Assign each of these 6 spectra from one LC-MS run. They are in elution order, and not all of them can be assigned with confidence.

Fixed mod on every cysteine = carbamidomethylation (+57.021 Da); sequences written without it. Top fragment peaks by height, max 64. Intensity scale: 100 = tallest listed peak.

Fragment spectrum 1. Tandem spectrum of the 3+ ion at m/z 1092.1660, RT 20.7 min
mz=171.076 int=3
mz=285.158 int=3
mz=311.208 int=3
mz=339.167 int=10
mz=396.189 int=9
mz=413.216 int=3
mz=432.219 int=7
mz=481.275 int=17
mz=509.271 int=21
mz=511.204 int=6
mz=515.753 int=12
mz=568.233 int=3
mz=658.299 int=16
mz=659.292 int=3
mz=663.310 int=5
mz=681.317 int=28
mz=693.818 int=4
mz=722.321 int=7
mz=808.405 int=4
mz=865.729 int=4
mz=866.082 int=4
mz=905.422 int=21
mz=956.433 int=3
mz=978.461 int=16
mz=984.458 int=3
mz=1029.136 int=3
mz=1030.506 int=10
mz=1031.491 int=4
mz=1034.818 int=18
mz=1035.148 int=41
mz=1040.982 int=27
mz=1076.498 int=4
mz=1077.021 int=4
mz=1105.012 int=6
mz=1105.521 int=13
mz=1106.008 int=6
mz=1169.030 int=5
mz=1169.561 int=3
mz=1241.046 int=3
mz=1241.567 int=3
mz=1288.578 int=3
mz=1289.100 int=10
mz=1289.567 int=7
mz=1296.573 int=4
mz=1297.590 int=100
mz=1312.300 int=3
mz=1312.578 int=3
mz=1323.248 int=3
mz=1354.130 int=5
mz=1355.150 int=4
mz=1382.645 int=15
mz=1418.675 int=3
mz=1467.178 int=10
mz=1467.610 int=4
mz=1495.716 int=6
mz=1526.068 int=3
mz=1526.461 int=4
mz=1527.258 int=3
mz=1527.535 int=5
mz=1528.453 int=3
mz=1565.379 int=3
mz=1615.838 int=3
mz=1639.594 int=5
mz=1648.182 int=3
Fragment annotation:
m/z 432.219: y4
m/z 1030.506: y10
m/z 515.753: y10++
m/z 658.299: y13++ +P(ox)GD
m/z 693.818: y14++ +A
m/z 905.422: y19++
m/z 984.458: y21++ +GT
m/z 1040.982: y22++ +P(ox)
m/z 1076.498: y23++ +A
m/z 1105.012: y24++ +G
m/z 1169.030: y25++ +Q
m/z 1297.590: y28++ +P(ox)GS
m/z 1354.130: y29++ +L
m/z 1382.645: y30++ +G
m/z 1034.818: y34+++
m/z 568.233: b7
m/z 681.317: b8 +L
m/z 1288.578: y28-H2O++
m/z 663.310: b8-H2O
m/z 1289.567: b15-H2O
m/z 171.076: internal-P(ox)G
m/z 339.167: internal-P(ox)GPA
m/z 396.189: internal-P(ox)GPAG
m/z 509.271: internal-P(ox)GPAGL
m/z 1035.148: y34+++ isotope
m/z 1105.521: y24++ isotope
Interpretation: GDP(ox)GPAGLP(ox)GSQGAP(ox)GTP(ox)GPVGAP(ox)GDAGQRGEP(ox)GSR
Assignment confidence: 30%

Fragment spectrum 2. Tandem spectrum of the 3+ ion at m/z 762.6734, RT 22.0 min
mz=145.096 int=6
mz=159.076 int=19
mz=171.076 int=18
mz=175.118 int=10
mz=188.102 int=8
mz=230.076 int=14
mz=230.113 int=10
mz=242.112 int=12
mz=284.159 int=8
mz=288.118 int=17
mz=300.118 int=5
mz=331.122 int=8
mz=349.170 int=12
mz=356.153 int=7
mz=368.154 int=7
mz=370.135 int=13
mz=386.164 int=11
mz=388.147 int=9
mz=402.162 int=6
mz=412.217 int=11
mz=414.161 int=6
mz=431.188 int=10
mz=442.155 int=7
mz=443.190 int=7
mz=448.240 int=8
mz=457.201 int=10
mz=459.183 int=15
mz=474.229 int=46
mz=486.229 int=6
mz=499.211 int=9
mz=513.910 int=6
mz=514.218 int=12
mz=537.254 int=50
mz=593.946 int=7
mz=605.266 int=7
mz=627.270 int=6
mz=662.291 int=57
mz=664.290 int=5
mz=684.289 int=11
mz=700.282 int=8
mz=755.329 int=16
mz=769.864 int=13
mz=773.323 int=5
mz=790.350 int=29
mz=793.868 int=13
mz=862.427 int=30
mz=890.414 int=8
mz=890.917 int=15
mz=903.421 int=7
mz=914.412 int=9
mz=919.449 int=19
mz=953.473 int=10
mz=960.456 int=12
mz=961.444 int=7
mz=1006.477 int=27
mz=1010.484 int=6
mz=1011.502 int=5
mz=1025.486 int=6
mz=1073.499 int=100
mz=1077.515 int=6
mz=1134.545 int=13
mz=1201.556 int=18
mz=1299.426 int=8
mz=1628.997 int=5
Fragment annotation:
m/z 175.118: y1 +R
m/z 474.229: y4 +P(ox)GE
m/z 605.266: y5 +M
m/z 662.291: y6 +G
m/z 790.350: y7 +Q
m/z 960.456: y9 +GL
m/z 1073.499: y10 +P(ox)
m/z 537.254: y10++
m/z 499.211: b6
m/z 457.201: y4-NH3
m/z 773.323: y7-NH3
m/z 230.113: a3
m/z 159.076: internal-GT
m/z 171.076: internal-P(ox)G
m/z 242.112: internal-GPS
m/z 284.159: internal-P(ox)GL
m/z 300.118: internal-P(ox)GE
m/z 331.122: internal-GDTG
m/z 412.217: internal-P(ox)GLQ
Interpretation: GSP(ox)GPSGTP(ox)GDTGP(ox)P(ox)GLQGMP(ox)GER
Assignment confidence: 25%
Close rivals: GSP(ox)GP(ox)SGTP(ox)GDTGPP(ox)GLQGMP(ox)GER [5%]

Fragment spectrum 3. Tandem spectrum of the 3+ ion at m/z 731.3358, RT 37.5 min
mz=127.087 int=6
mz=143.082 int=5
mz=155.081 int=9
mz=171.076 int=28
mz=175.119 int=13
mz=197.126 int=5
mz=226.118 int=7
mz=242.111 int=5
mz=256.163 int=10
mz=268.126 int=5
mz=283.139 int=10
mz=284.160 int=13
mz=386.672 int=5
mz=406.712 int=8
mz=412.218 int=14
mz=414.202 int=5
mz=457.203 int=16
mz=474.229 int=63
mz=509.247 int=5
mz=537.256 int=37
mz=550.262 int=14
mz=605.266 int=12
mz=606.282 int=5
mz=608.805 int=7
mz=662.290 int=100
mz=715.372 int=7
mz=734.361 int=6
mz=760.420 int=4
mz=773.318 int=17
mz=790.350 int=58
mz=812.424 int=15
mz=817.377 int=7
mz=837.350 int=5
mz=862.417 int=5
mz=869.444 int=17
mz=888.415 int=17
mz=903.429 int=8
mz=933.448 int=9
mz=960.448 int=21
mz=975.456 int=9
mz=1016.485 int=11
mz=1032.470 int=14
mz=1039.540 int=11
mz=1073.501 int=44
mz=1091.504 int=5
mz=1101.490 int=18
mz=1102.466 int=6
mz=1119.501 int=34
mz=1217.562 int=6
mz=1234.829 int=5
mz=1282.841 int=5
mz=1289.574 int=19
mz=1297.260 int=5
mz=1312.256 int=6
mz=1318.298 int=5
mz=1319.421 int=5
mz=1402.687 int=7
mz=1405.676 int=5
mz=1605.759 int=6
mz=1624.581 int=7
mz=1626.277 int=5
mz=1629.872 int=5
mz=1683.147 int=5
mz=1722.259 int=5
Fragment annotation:
m/z 175.119: y1 +R
m/z 474.229: y4 +P(ox)GE
m/z 605.266: y5 +M
m/z 662.290: y6 +G
m/z 790.350: y7 +Q
m/z 903.429: y8 +L
m/z 960.448: y9 +G
m/z 1073.501: y10 +P(ox)
m/z 537.256: y10++
m/z 1217.562: y12 +GS
m/z 155.081: b2 +GP
m/z 226.118: b3 +A
m/z 283.139: b4 +G
m/z 550.262: b7 +PP(ox)G
m/z 817.377: b10 +PP(ox)G
m/z 888.415: b11 +A
m/z 975.456: b12 +S
m/z 1032.470: b13 +G
m/z 1119.501: b14 +S
m/z 1289.574: b16 +P(ox)G
m/z 457.203: y4-NH3
m/z 773.318: y7-NH3
m/z 386.672: y7-H2O++
m/z 1101.490: b14-H2O
m/z 127.087: a2
m/z 1091.504: a14
m/z 143.082: internal-P(ox)G-CO
m/z 171.076: internal-P(ox)G
m/z 242.111: internal-P(ox)GA
m/z 268.126: internal-GPP(ox)
m/z 284.160: internal-P(ox)GL
m/z 412.218: internal-P(ox)GLQ
Interpretation: GPAGPP(ox)GPP(ox)GASGSP(ox)GLQGMP(ox)GER
Assignment confidence: 65%

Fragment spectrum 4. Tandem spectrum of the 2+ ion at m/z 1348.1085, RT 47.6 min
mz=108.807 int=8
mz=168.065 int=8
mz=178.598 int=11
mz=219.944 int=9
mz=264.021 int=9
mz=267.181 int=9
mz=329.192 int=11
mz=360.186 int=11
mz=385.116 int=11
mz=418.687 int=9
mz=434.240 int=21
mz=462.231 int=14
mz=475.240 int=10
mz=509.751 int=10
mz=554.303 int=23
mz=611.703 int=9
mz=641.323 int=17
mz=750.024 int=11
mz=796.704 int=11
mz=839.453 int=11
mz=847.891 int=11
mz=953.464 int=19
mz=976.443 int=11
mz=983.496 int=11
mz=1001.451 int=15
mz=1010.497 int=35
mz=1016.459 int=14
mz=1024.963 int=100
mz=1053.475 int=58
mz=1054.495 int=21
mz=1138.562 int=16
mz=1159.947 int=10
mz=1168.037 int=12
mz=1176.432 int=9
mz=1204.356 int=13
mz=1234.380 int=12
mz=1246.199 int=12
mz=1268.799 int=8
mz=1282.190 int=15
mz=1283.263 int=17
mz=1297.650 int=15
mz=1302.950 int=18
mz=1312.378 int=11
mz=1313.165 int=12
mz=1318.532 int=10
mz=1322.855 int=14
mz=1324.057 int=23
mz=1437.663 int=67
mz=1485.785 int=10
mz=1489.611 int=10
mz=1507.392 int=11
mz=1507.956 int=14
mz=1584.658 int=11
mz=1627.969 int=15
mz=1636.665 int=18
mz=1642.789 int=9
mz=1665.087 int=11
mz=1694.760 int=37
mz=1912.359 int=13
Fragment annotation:
m/z 329.192: y3 +GPR
m/z 554.303: y6 +GPA
m/z 953.464: y11
m/z 1010.497: y12 +G
m/z 1138.562: y13 +Q
m/z 976.443: y22++
m/z 1024.963: y23++ +P
m/z 1053.475: y24++ +G
m/z 462.231: b5
m/z 1016.459: y23-NH3++
m/z 434.240: a5
Interpretation: GFSGLQGPPGPPGSPGEQGPSGASGPAGPR with a calcium ion in place of two protons (+37.947 Da) (unlocalised)
Assignment confidence: 40%

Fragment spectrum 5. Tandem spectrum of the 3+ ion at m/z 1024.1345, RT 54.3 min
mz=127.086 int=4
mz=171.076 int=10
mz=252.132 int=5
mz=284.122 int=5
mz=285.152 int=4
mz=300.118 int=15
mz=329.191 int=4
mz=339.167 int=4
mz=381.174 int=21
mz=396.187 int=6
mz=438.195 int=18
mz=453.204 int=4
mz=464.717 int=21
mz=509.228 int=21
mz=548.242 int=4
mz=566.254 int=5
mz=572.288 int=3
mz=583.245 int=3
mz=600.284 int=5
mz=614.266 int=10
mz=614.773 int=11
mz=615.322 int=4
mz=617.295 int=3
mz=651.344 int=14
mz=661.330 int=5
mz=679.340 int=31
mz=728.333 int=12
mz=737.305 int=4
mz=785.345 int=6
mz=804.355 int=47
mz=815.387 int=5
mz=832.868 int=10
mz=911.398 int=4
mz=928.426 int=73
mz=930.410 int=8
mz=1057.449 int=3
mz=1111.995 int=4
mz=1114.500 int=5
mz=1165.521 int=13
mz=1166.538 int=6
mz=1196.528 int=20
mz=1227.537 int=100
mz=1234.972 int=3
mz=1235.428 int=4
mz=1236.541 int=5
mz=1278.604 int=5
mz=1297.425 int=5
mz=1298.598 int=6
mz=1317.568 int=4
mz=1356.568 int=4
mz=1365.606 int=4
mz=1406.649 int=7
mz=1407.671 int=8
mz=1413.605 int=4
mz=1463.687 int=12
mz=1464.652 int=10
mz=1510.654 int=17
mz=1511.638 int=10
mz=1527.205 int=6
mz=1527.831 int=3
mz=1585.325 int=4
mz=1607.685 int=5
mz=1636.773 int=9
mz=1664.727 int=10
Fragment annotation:
m/z 329.191: y3 +GPR
m/z 815.387: y9
m/z 928.426: y10 +P(ox)
m/z 464.717: y10++
m/z 1114.500: y12 +GE
m/z 1227.537: y13 +P(ox)
m/z 614.266: y13++
m/z 1356.568: y14 +E
m/z 1413.605: y15 +G
m/z 1510.654: y16 +P
m/z 804.355: y17++ +P
m/z 1664.727: y18 +G
m/z 832.868: y18++
m/z 1196.528: y25++
m/z 1365.606: y29++
m/z 679.340: b8
m/z 1278.604: b14
m/z 1463.687: b16 +QG
m/z 911.398: y10-NH3
m/z 661.330: b8-H2O
m/z 651.344: a8
m/z 171.076: internal-P(ox)G
m/z 252.132: internal-GPP
m/z 284.122: internal-PGE
m/z 300.118: internal-GEP(ox)
m/z 339.167: internal-PP(ox)GA
m/z 381.174: internal-P(ox)GPP(ox)
m/z 396.187: internal-P(ox)GPQ
m/z 438.195: internal-P(ox)GPP(ox)G
m/z 453.204: internal-P(ox)GPQG
m/z 614.773: y13++ isotope
Interpretation: GLP(ox)GPP(ox)GAP(ox)GPQGFQGPPGEP(ox)GEP(ox)GGSGPMGPR
Assignment confidence: 35%

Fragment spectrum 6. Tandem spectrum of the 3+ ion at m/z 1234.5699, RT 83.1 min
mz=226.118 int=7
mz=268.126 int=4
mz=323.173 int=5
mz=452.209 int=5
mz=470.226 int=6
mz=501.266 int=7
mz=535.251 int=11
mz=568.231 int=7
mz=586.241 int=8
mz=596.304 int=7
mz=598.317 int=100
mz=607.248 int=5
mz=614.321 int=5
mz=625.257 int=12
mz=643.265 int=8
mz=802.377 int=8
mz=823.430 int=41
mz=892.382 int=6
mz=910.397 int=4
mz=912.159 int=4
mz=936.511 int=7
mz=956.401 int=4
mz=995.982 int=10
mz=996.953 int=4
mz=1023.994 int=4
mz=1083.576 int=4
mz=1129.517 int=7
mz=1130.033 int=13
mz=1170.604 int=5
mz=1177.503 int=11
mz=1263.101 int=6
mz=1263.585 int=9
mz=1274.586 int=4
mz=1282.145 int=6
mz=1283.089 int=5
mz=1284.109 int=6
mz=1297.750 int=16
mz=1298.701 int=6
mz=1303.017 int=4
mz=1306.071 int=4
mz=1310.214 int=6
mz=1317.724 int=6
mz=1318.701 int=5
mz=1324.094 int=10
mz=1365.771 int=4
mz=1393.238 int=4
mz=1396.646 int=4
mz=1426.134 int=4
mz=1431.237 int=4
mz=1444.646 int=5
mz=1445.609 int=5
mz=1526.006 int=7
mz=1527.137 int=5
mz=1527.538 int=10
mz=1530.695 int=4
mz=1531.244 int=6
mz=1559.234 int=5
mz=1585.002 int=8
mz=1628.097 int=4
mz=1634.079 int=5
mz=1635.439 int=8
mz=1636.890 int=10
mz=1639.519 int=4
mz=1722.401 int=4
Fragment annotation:
m/z 501.266: y4
m/z 598.317: y5 +P
m/z 823.430: y7 +PQ
m/z 936.511: y8 +L
m/z 1083.576: y9 +F
m/z 1170.604: y10 +S
m/z 995.982: y18++
m/z 1263.101: y24++
m/z 1396.646: y27++ +PP(ox)G
m/z 586.241: b7
m/z 643.265: b8 +G
m/z 910.397: b11 +P(ox)PG
m/z 1177.503: b14 +PP(ox)G
m/z 1274.586: b15 +P
m/z 1444.646: b17 +P(ox)G
m/z 1283.089: y25-NH3++
m/z 568.231: b7-H2O
m/z 625.257: b8-H2O
m/z 892.382: b11-H2O
m/z 226.118: internal-PQ
m/z 268.126: internal-GP(ox)P
m/z 323.173: internal-PQP
m/z 452.209: internal-PPQE
m/z 535.251: internal-P(ox)PGPP(ox)G
Interpretation: TGDSGPAGP(ox)PGPP(ox)GPP(ox)GP(ox)PGPPSGGYDFSFLPQPPQEK
Assignment confidence: 10%
Close rivals: TGDSGPAGP(ox)PGP(ox)PGPP(ox)GPP(ox)GPPSGGYDFSFLPQPPQEK [10%]; TGDSGPAGPP(ox)GP(ox)PGPP(ox)GP(ox)PGPPSGGYDFSFLPQPPQEK [10%]

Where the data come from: Proteins were cut into peptides with trypsin. Acquisition was done on LTQ Orbitrap Velos.